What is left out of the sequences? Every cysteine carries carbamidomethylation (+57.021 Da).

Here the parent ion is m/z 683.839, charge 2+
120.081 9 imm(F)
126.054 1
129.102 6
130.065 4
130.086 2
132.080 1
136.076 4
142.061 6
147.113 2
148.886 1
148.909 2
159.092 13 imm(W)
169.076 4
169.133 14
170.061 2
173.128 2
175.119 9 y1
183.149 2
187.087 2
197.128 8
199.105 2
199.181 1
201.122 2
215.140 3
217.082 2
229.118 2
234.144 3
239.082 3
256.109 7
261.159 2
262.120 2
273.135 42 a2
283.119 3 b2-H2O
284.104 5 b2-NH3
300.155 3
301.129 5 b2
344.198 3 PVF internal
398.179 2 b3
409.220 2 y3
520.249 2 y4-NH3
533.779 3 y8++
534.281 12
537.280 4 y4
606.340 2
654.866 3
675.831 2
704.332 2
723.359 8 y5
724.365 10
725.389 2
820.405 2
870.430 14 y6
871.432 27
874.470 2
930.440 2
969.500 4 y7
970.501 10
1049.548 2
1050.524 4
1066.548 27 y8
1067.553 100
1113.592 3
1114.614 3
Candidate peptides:
1. NWPVFWQSFR: secure
Theoretical neutral mass: 1365.6618 Da
Intensity explained: 35%
Backbone bonds with an ion: 7 of 9
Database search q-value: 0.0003
Source protein: Protein PAM68, chloroplastic (KIW84_024108, A0A9D4YFZ6)
Residues: 147-156
Precursor neutral mass: 1365.663 Da
Stretches of unproven order: N1-W2, S8-F9

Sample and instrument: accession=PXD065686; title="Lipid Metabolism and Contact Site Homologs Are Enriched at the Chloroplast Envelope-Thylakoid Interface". Taxon: Lathyrus oleraceus. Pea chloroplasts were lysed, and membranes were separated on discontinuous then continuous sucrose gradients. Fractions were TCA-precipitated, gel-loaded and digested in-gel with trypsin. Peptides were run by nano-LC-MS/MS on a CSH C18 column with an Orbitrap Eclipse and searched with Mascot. Sample conditions: material: chloroplast membrane fraction; extract: sucrose gradient membrane fraction, in-gel tryptic digest. Enzymatic digestion was performed using trypsin. Acquisition instrument: Orbitrap Eclipse.